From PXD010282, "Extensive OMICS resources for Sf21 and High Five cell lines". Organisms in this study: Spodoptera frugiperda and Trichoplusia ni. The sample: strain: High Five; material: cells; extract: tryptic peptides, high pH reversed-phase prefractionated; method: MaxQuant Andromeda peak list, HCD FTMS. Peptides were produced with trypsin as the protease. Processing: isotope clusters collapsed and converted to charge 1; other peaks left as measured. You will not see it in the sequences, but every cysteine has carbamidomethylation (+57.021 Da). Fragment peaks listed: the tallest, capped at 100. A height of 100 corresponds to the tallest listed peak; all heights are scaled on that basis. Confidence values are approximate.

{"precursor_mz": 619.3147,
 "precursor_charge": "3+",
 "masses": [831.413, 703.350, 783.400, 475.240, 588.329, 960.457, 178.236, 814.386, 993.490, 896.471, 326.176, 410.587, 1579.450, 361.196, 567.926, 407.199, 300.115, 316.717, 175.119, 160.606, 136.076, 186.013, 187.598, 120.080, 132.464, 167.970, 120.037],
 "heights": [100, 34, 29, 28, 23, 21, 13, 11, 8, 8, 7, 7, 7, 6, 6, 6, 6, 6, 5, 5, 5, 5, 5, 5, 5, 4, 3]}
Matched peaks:
175.119: y1
361.196: y2
475.240: y3
588.329: y4
703.350: y5
831.413: y6
960.457: y7
783.400: b7
896.471: b8
814.386: y6-NH3
407.199: y6-H2O^2
Top hit: TPLQQTNLEQDINWR 99%
Modifications: none
Elemental formula: C80H126N24O27
Monoisotopic mass: 1854.9224 Da
Matched intensity: 74%
From protein: Protein male-specific lethal-1-like isoform X1 (LOC113495542, A0A7E5VP34)
Species: Trichoplusia ni
Neutral mass: 1854.922 Da
Order not shown by the fragments: T1-N7